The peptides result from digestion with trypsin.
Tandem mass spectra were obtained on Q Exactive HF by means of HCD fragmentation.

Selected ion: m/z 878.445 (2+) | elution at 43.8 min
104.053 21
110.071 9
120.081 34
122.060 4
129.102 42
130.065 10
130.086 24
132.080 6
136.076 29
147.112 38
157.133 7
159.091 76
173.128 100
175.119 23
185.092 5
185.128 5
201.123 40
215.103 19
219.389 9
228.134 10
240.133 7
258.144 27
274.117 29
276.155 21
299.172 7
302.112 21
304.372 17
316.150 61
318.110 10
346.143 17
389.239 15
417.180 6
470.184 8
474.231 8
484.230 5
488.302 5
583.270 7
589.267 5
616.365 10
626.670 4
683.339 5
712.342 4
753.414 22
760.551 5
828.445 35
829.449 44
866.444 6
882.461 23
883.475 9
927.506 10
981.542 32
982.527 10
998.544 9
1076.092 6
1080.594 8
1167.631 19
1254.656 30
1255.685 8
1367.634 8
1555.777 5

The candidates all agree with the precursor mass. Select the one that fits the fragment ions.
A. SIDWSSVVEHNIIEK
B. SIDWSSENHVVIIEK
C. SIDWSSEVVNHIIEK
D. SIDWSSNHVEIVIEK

Option A, SIDWSSVVEHNIIEK. Totals of matched b and y ions: 15 for A, 11 for B, 12 for C and 12 for D.

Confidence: almost certain
Explained peaks: [(110.071, "immonium H"), (129.102, "y1-18"), (130.086, "y1-17"), (147.112, "y1"), (159.091, "immonium W"), (173.128, "a2"), (201.123, "b2"), (228.134, "internal NI"), (258.144, "y2-18"), (274.117, "internal WS"), (276.155, "y2"), (302.112, "internal DW"), (316.150, "b3"), (389.239, "y3"), (589.267, "b5"), (616.365, "y5"), (753.414, "y6"), (882.461, "y7"), (981.542, "y8"), (1080.594, "y9"), (1167.631, "y10"), (1254.656, "y11"), (1367.634, "b12"), (1555.777, "y13")]